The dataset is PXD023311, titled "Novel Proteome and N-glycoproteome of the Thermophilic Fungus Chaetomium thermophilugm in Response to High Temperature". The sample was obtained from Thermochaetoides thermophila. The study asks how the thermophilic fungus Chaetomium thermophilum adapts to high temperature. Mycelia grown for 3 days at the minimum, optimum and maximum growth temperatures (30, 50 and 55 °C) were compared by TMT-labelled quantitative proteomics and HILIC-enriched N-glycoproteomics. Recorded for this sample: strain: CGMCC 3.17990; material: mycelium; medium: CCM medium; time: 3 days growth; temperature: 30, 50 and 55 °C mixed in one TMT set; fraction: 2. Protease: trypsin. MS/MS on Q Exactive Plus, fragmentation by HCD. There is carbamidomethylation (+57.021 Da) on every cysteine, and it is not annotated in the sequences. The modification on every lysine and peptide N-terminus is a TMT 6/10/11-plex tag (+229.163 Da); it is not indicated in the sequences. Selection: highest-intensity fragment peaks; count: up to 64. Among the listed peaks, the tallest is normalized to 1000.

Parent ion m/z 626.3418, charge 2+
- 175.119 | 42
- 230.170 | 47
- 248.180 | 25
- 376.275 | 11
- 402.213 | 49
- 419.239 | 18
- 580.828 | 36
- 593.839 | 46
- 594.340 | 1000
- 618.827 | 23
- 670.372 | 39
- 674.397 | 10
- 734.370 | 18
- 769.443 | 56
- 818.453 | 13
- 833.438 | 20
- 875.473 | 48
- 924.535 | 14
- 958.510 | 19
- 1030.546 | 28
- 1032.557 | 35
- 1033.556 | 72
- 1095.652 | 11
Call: M[Oxidation]GGSGVVPFR (highly likely, 90%)
Formula: C52[13C]4H91N14[15N]O15S
Calculated monoisotopic mass: 1250.6644 Da
Explained intensity: 81%
Bonds covered: 6 of 9
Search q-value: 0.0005
Protein match: Putative asparagine-rich protein (CTHT_0028470, G0S7Q7)
Location: 419-428
Species: Chaetomium thermophilum
Order not shown by the fragments: G3-S4, G5-V6, P8-F9
Peak assignments:
| m/z | ion |
|---|---|
| 175.12 | y1 |
| 230.17 | tag ion |
| 402.21 | y3-NH3 |
| 419.24 | y3 |
| 594.34 | prec-CH4SO^2 |
| 670.37 | b6-CH4SO |
| 674.40 | y6 |
| 734.37 | b6 |
| 769.44 | b7-CH4SO |
| 818.45 | y8 |
| 833.44 | b7 |
| 875.47 | y9 |